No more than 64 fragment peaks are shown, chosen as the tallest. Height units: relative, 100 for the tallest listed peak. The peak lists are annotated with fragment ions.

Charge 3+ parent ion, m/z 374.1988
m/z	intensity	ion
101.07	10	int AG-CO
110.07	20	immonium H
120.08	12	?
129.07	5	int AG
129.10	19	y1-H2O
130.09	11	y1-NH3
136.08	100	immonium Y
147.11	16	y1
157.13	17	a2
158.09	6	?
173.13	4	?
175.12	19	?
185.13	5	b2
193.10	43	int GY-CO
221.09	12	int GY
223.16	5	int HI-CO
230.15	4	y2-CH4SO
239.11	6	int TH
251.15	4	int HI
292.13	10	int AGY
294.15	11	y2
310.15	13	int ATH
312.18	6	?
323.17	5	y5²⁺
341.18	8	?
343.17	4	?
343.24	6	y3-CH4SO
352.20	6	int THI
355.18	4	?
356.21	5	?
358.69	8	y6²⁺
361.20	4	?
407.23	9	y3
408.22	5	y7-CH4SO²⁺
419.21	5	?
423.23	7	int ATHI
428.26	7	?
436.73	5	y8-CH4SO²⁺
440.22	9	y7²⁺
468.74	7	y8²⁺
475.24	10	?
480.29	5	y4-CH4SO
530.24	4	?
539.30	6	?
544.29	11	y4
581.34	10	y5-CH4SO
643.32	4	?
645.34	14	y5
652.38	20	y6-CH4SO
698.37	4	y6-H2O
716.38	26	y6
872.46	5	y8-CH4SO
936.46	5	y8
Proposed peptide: IAGYATHIM[Oxidation]K
Est. probability: 0.99
Mods: oxidation on M9
Molecular formula: C50H81N13O14S
Mass error: -0.1 ppm
Backbone bonds with an ion: 8 of 9
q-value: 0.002
Observed mass: 1119.575 Da
Residues whose order the peaks leave open: I1-A2

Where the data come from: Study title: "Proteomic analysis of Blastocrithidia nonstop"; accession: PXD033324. Proteomic analysis of the trypanosomatid Blastocrithidia nonstop (strain p57), which uses an unusual genetic code, was carried out to confirm that in-frame stop codons are translated. there are no comparison groups. Experimental condition: organism: Blastocrithidia nonstop; strain: p57; material: cells; extract: tryptic peptides (FASP). Cleaved with trypsin. These are HCD spectra acquired on LTQ Orbitrap Elite.